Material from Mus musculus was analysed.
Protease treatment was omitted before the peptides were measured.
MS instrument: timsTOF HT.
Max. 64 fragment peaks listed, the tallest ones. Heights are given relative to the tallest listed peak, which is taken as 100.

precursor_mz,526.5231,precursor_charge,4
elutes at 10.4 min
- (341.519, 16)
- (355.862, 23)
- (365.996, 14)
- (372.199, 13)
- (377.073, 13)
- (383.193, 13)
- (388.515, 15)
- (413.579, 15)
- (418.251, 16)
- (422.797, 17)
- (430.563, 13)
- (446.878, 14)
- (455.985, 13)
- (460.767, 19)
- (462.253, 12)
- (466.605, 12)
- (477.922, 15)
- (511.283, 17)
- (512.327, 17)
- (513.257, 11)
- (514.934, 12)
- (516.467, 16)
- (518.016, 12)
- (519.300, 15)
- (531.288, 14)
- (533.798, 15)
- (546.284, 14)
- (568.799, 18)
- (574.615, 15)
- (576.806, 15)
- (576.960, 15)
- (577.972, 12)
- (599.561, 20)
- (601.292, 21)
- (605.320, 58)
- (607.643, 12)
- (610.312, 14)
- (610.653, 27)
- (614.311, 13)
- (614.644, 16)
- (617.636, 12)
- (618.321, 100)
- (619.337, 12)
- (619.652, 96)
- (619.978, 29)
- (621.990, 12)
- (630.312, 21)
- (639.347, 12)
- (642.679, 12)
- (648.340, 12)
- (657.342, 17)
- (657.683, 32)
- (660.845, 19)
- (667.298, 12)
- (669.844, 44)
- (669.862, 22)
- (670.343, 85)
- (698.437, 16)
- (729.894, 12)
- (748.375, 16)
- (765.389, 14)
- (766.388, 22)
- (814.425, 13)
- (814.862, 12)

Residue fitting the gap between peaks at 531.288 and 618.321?
Measured gap 87.033 versus residue mass 87.032: a match to serine (S).

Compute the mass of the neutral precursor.
2102.063 Da, which is the difference m/z − 1.00728 multiplied by 4.

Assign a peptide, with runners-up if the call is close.
TQKARLHTESGEFSRQLD [99%]

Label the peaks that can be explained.
* 355.862 = b9+++
* 372.199 = SRQ internal
* 383.193 = y6++
* 418.251 = b7++
* 531.288 = y4
* 576.806 = b10++
* 576.960 = b15+++
* 601.292 = y5-NH3
* 605.320 = b11++
* 618.321 = y5
* 619.652 = b16+++
* 657.342 = b17+++
* 660.845 = b12-H2O++
* 669.844 = b12++
* 698.437 = b6
* 748.375 = y6-NH3
* 765.389 = y6

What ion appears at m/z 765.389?
Ion: y6. m/z: 765.389. Corresponds to the last 6 residues (FSRQLD), charge 1+.